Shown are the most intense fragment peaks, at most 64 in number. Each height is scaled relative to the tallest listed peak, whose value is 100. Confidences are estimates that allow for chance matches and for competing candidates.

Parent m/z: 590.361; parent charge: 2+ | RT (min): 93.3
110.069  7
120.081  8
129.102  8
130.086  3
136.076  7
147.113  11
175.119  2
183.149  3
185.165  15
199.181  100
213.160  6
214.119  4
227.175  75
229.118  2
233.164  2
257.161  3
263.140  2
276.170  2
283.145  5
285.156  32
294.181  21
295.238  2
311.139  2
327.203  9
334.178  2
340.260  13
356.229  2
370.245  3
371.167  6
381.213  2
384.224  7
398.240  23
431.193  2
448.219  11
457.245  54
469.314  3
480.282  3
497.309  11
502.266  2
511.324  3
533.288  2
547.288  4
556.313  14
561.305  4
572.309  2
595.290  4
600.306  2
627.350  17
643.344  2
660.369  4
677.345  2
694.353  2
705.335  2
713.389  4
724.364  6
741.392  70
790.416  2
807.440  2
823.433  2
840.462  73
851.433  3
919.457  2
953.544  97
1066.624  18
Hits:
1) LLLVNAVYFK - moderate
2) ILLVNAVYFK - very low
Neutral mass: 1178.707 Da
Ion assignments under the best match:
  147.113 y1
  294.181 y2
  457.245 y3
  556.313 y4
  627.350 y5
  741.392 y6
  840.462 y7
  953.544 y8
  1066.624 y9
  227.175 b2
  340.260 b3
  129.102 y1-H2O
  130.086 y1-NH3
  276.170 y2-H2O
  724.364 y6-NH3
  823.433 y7-NH3
  199.181 a2
  185.165 internal LV-CO
  213.160 internal LV
  214.119 internal VN
  263.140 internal VY
  283.145 internal YF-CO
  285.156 internal VNA
  311.139 internal YF
  327.203 internal LVN
  334.178 internal AVY
  384.224 internal VNAV
  398.240 internal LVNA
  448.219 internal NAVY
  120.081 imm. F
  136.076 imm. Y

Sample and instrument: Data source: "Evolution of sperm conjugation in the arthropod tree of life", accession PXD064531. Recorded for this sample: organism: Cuerna striata; material: spermatostyles (pooled from several males); extract: SDS-PAGE gel slice, in-gel tryptic digest; fraction: gel slice 3. Protein digestion was performed with trypsin. Spectra were acquired on Orbitrap Fusion Lumos.